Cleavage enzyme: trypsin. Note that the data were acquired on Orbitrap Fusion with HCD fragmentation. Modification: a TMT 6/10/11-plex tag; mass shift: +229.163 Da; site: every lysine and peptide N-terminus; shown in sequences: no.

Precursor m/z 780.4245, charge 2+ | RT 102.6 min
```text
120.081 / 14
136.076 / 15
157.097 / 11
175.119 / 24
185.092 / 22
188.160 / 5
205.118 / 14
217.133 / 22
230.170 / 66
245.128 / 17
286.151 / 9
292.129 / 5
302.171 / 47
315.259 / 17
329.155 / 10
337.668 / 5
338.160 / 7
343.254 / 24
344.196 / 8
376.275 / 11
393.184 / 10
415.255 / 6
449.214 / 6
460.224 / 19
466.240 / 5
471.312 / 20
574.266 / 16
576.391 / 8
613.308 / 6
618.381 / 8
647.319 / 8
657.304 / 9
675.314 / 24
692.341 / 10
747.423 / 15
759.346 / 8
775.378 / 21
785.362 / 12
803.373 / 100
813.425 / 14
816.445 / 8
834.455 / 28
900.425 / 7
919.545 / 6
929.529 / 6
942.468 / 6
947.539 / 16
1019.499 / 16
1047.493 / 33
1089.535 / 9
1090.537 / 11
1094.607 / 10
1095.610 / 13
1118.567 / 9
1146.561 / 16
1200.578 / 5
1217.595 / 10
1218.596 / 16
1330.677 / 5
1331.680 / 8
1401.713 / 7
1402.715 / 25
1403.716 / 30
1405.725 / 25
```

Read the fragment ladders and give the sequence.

The neutral mass calculated from the precursor m/z 780.4245 and charge 2+ is 1558.834 Da.

For the y series, read from the C-terminus and start from water plus a proton (19.018):
y1 175.119: +156.101 = R
y3 466.240: +291.121 = maybe Q + Y; order not shown
y4 613.308: +147.068 = F
y6 813.425: +200.117 = maybe L/I + S, or T + V; order not shown
y7 942.468: +129.043 = E
y8 1089.535: +147.067 = F
y9 1217.595: +128.060 = Q
What is left from the last y ion to MH+: 342.25 = L/I with the terminal +229.16

b series | from N-terminus | start H+ (1.007):
b1 343.254: +342.247 = L/I with the terminal +229.16
b2 471.312: +128.058 = Q
b3 618.381: +147.069 = F
b4 747.423: +129.042 = E
b5 834.455: +87.032 = S
b6 947.539: +113.084 = L/I
b7 1094.607: +147.068 = F
What is left from the last b ion to MH+ less water: 447.22 = a gap that this step does not resolve

Combined: LQFESLF(291.121 Da)R. These steps give only the mass of each gap. L stands for leucine or isoleucine, which have the same mass.

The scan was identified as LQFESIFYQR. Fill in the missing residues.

- YQ: calculated 291.122, observed 291.121
Whole peptide: calculated 1558.835 Da, measured 1558.834.

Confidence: almost certain, 99%
Explained peaks: tag ion = 230.17, b5 = 834.46, y1 = 175.12, b1 = 343.25, b2 = 471.31, a1 = 315.26, b6 = 947.54, immonium Y = 136.08, b4 = 747.42, y6 = 813.43, immonium F = 120.08, b7+i = 1095.61, y8+i = 1090.54, b7 = 1094.61, y9 = 1217.60, y2-NH3 = 286.15, y8 = 1089.54, b5-H2O = 816.45, b3 = 618.38, b6-H2O = 929.53, a6 = 919.55, y4 = 613.31, y3-NH3 = 449.21, y7 = 942.47, y9-NH3 = 1200.58, y3 = 466.24